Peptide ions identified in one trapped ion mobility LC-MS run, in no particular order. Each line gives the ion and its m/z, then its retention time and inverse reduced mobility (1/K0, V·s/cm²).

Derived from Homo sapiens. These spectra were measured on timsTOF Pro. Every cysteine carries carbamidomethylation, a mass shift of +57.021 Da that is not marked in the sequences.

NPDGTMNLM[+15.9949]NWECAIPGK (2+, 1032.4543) RT 72.0 min; 1/K0 = 1.193
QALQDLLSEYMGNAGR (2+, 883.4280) RT 87.4 min; 1/K0 = 1.111
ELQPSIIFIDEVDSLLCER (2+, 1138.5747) RT 110.5 min; 1/K0 = 1.290
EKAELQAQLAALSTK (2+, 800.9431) RT 49.9 min; 1/K0 = 1.078
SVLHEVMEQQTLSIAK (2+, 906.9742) RT 56.8 min; 1/K0 = 1.142
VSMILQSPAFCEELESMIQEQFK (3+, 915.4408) RT 106.7 min; 1/K0 = 1.047
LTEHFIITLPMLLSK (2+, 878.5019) RT 93.0 min; 1/K0 = 1.155
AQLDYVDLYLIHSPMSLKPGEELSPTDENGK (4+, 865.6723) RT 84.9 min; 1/K0 = 1.005
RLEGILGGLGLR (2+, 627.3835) RT 65.8 min; 1/K0 = 0.977
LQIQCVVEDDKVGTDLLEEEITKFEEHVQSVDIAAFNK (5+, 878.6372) RT 105.4 min; 1/K0 = 1.034
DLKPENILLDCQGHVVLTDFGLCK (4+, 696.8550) RT 87.1 min; 1/K0 = 0.956
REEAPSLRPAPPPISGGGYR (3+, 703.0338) RT 41.6 min; 1/K0 = 0.908
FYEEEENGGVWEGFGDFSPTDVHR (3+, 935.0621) RT 77.0 min; 1/K0 = 0.997
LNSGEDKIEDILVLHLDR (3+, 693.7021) RT 72.8 min; 1/K0 = 0.987
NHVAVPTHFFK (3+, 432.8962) RT 36.7 min; 1/K0 = 0.768
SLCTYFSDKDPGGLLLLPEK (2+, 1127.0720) RT 81.3 min; 1/K0 = 1.305
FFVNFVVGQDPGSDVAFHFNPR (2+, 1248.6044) RT 89.8 min; 1/K0 = 1.337
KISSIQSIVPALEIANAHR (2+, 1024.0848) RT 65.7 min; 1/K0 = 1.204
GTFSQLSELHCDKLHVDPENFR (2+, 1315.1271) RT 59.2 min; 1/K0 = 1.314
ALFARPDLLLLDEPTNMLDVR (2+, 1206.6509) RT 98.3 min; 1/K0 = 1.313
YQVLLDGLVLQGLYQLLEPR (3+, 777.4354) RT 114.3 min; 1/K0 = 1.022
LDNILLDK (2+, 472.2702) RT 43.8 min; 1/K0 = 0.830
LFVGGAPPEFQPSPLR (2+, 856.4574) RT 72.0 min; 1/K0 = 1.087
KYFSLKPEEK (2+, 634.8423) RT 26.1 min; 1/K0 = 0.950
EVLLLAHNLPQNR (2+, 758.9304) RT 50.0 min; 1/K0 = 1.069